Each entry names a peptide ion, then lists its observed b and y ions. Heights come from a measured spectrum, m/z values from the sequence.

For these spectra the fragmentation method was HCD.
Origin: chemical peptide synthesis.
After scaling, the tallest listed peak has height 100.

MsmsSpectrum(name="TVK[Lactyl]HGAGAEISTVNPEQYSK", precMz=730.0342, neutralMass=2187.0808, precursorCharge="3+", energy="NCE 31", msms=[(147.113, 30, "y1"), (201.123, 38, "b2"), (234.145, 18, "y2"), (263.137, 4, "y4^2"), (362.193, 1, "b7^2"), (376.185, 23, "y6^2"), (397.208, 21, "y3"), (397.711, 2, "b8^2"), (401.239, 5, "b3"), (433.206, 7, "y7^2"), (462.233, 58, "b9^2"), (482.740, 2, "y8^2"), (518.775, 19, "b10^2"), (525.267, 35, "y4"), (538.298, 18, "b4"), (562.291, 4, "b11^2"), (633.322, 3, "y11^2"), (654.309, 12, "y5"), (666.357, 26, "b6"), (733.362, 4, "y13^2"), (751.362, 100, "y6"), (761.873, 3, "y14^2"), (767.897, 1, "b15^2"), (794.416, 23, "b8"), (865.405, 74, "y7"), (894.432, 4, "y17^2"), (896.447, 4, "b17^2"), (923.458, 98, "b9"), (964.473, 21, "y8"), (977.979, 1, "b18^2"), (994.490, 6, "y18^2"), (1036.542, 22, "b10"), (1065.521, 21, "y9"), (1123.574, 5, "b11"), (1152.553, 32, "y10"), (1224.622, 8, "b12"), (1265.637, 3, "y11"), (1323.690, 1, "b13"), (1394.680, 1, "y12"), (1437.733, 2, "b14")])

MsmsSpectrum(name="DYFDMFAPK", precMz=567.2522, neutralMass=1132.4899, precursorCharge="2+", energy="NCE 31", msms=[(147.113, 15, "y1"), (244.166, 100, "y2"), (279.098, 37, "b2"), (315.203, 34, "y3"), (426.166, 5, "b3"), (428.207, 1, "y7^2"), (462.271, 9, "y4"), (593.312, 24, "y5"), (708.339, 36, "y6"), (855.407, 65, "y7")])

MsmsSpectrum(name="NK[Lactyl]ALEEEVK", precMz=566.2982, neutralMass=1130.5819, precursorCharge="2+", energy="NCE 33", msms=[(147.113, 22, "y1"), (246.181, 20, "y2"), (315.166, 67, "b2"), (375.224, 9, "y3"), (386.203, 23, "b3"), (499.287, 3, "b4"), (504.266, 15, "y4"), (509.277, 5, "y8^2"), (628.330, 2, "b5"), (633.309, 23, "y5"), (746.393, 51, "y6"), (757.373, 3, "b6"), (817.430, 100, "y7"), (886.415, 2, "b7"), (985.484, 1, "b8"), (1017.546, 4, "y8")])

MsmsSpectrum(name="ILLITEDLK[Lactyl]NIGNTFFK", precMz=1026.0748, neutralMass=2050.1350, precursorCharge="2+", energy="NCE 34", msms=[(147.113, 9, "y1"), (227.175, 100, "b2"), (294.181, 18, "y2"), (340.259, 32, "b3"), (441.250, 9, "y3"), (453.344, 3, "b4"), (542.297, 8, "y4"), (656.340, 7, "y5"), (713.362, 28, "y6"), (798.461, 6, "b7"), (826.446, 12, "y7"), (940.489, 18, "y8"), (1140.605, 13, "y9"), (1253.689, 6, "y10"), (1368.716, 7, "y11"), (1497.758, 4, "y12"), (1598.806, 7, "y13"), (1711.890, 3, "y14")])

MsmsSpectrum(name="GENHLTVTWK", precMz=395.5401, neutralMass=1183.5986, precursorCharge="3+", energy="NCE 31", msms=[(147.113, 95, "y1"), (187.071, 80, "b2"), (217.624, 7, "y3^2"), (219.590, 2, "b4^2"), (276.132, 1, "b5^2"), (326.656, 5, "b6^2"), (333.192, 66, "y2"), (376.190, 2, "b7^2"), (434.240, 97, "y3"), (438.173, 16, "b4"), (442.753, 27, "y7^2"), (499.775, 80, "y8^2"), (519.754, 1, "b9^2"), (533.308, 100, "y4"), (551.257, 18, "b5"), (564.296, 9, "y9^2"), (652.305, 27, "b6"), (747.440, 39, "y6"), (751.373, 5, "b7"), (884.499, 2, "y7")])

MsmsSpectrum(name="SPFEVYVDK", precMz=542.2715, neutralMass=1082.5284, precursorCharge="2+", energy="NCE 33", msms=[(147.113, 31, "y1"), (185.092, 45, "b2"), (262.140, 54, "y2"), (332.160, 16, "b3"), (361.208, 32, "y3"), (450.229, 3, "y7^2"), (461.203, 18, "b4"), (498.755, 56, "y8^2"), (524.271, 48, "y4"), (560.271, 8, "b5"), (623.340, 46, "y5"), (723.335, 5, "b6"), (752.383, 71, "y6"), (899.451, 100, "y7"), (996.504, 5, "y8")])

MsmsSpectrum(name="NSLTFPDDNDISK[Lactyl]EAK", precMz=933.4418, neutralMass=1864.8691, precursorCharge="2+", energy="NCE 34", msms=[(147.113, 8, "y1"), (202.082, 29, "b2"), (218.150, 5, "y2"), (315.166, 20, "b3"), (347.193, 4, "y3"), (416.214, 9, "b4"), (546.264, 3, "y9^2"), (547.309, 8, "y4"), (634.341, 27, "y5"), (652.304, 16, "y11^2"), (725.838, 5, "y12^2"), (747.425, 12, "y6"), (976.495, 8, "y8"), (1091.521, 11, "y9"), (1206.548, 8, "y10"), (1303.601, 100, "y11"), (1450.670, 14, "y12"), (1551.717, 7, "y13")])

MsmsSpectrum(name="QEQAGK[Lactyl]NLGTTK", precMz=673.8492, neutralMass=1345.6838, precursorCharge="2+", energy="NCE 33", msms=[(147.113, 100, "y1"), (248.160, 24, "y2"), (258.108, 46, "b2"), (349.208, 18, "y3"), (386.167, 11, "b3"), (406.230, 47, "y4"), (514.226, 9, "b5"), (519.314, 46, "y5"), (633.357, 46, "y6"), (833.473, 15, "y7"), (890.494, 70, "y8"), (961.531, 66, "y9"), (1089.590, 34, "y10")])

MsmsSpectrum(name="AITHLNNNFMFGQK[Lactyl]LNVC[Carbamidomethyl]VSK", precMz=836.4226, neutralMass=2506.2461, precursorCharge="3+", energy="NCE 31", msms=[(147.113, 100, "y1"), (185.128, 16, "b2"), (234.145, 32, "y2"), (296.660, 3, "y5^2"), (333.213, 3, "y3"), (382.706, 5, "b7^2"), (423.235, 10, "b4"), (439.728, 8, "b8^2"), (513.262, 12, "b9^2"), (536.319, 16, "b5"), (602.821, 4, "y10^2"), (680.827, 5, "b12^2"), (878.448, 25, "b8"), (1008.012, 2, "b17^2"), (1025.516, 22, "b9"), (1088.027, 6, "b18^2"), (1111.546, 12, "y18^2"), (1147.614, 2, "y9"), (1156.557, 14, "b10"), (1162.070, 3, "y19^2"), (1204.635, 4, "y10"), (1303.625, 1, "b11"), (1488.705, 3, "b13")])

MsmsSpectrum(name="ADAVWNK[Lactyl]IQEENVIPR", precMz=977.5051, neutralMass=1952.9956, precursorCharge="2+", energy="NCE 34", msms=[(175.119, 33, "y1"), (187.071, 20, "b2"), (258.108, 83, "b3"), (272.172, 100, "y2"), (357.177, 22, "b4"), (385.256, 40, "y3"), (484.324, 7, "y4"), (543.256, 12, "b5"), (598.367, 24, "y5"), (657.299, 6, "b6"), (727.410, 22, "y6"), (856.452, 32, "y7"), (970.499, 6, "b8"), (984.511, 93, "y8"), (1097.595, 86, "y9"), (1297.711, 39, "y10"), (1411.754, 65, "y11"), (1597.833, 48, "y12")])